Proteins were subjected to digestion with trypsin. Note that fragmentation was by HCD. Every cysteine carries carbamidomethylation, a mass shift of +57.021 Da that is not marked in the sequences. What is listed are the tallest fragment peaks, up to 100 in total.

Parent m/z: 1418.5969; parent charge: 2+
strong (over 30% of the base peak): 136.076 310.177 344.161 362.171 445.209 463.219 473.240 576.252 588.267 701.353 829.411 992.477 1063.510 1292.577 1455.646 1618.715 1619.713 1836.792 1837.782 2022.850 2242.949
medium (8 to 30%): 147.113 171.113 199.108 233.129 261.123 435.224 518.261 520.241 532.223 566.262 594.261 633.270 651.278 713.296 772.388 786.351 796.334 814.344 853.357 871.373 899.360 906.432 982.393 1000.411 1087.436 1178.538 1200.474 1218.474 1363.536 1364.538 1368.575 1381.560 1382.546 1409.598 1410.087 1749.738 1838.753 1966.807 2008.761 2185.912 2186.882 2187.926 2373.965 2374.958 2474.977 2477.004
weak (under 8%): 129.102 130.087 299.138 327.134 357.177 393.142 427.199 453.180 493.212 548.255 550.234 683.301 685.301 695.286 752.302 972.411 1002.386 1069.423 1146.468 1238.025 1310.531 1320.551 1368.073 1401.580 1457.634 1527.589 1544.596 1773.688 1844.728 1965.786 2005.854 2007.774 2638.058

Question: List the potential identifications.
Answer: TPYTMGYGESMYYNDAYGALDYYK
ID confidence: 99%

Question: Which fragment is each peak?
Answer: y_1 (147.113); y_2 (310.177); y_3 (473.240); y_4 (588.267); y_5 (701.353); y_6 (772.388); y_7 (829.411); y_8 (992.477); y_9 (1063.510); y_10 (1178.538); y_11 (1292.577); y_12 (1455.646); y_13 (1618.715); y_14 (1749.738); y_15 (1836.792); y_17 (2022.850); y_18 (2185.912); y_19 (2242.949); y_20 (2373.965); y_21(2+) (1238.025); y_22 (2638.058); y_23(2+) (1368.073); b_2 (199.108); b_3 (362.171); b_4 (463.219); b_5 (594.261); b_6 (651.278); b_7 (814.344); b_8 (871.373); b_9 (1000.411); b_10 (1087.436); b_11 (1218.474); b_12 (1381.560); b_13 (1544.596); b_15 (1773.688); b_16 (1844.728); b_17 (2007.774); y_1-H2O (129.102); y_1-NH3 (130.087); y_17-NH3 (2005.854); y_22-H2O(2+) (1310.531); b_3-H2O (344.161); b_4-H2O (445.209); b_5-H2O (576.252); b_6-H2O (633.270); b_7-H2O (796.334); b_8-H2O (853.357); b_9-H2O (982.393); b_10-H2O (1069.423); b_11-H2O (1200.474); b_12-H2O (1363.536); a_2 (171.113); a_4 (435.224); a_5 (566.262); a_7 (786.351); a_9 (972.411); p-H2O(2+) (1409.598); p-NH3(2+) (1410.087); internal PY-CO (233.129); internal PY (261.123); internal YY-CO (299.138); internal YY (327.134); internal GALD (357.177); internal YND (393.142); internal YTMG (453.180); internal PYTM (493.212); internal PYTMG (550.234); internal PYTMGY (713.296); immonium Y (136.076); b_12-H2O+i (1364.538); y_23(2+)+i (1368.575); y_13+i (1619.713); y_15+i (1837.782); b_17+i (2008.761); y_20+i (2374.958)

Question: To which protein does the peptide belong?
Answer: RNA-binding protein 4B (RBM4B, Q9BQ04), residues 199 to 222.

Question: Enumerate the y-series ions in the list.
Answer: y1, y2, y3, y4, y5, y6, y7, y8, y9, y10, y11, y12, y13, y14, y15, y17, y18, y19, y20, y21, y22 and y23.

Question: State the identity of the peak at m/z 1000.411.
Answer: You are looking at b_9 at m/z 1000.411, which corresponds to the first 9 residues (TPYTMGYGE), charge 1+.